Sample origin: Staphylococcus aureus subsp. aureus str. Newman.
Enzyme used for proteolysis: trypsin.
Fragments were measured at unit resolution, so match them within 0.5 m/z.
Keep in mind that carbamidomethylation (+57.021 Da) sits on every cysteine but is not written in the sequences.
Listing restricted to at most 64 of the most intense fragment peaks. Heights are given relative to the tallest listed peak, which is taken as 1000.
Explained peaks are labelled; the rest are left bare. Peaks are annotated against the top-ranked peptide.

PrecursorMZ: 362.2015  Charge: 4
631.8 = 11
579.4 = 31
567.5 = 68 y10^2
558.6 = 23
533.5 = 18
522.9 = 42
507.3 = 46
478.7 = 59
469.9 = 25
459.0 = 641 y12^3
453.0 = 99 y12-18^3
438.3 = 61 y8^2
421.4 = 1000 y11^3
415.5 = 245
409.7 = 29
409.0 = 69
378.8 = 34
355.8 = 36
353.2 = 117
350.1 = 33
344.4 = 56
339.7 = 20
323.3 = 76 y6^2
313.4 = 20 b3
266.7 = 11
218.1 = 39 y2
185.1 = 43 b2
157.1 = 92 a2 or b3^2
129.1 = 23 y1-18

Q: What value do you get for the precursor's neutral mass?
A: 1444.777 Da, i.e. (m/z − 1.00728) × 4.

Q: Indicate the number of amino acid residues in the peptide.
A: Residues: 13.

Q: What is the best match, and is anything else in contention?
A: AIKEETELGKEAK
Confidence: 99%

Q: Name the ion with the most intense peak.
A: Peak m/z 421.4 -> y11^3: the last 11 residues (KEETELGKEAK), charge 3+.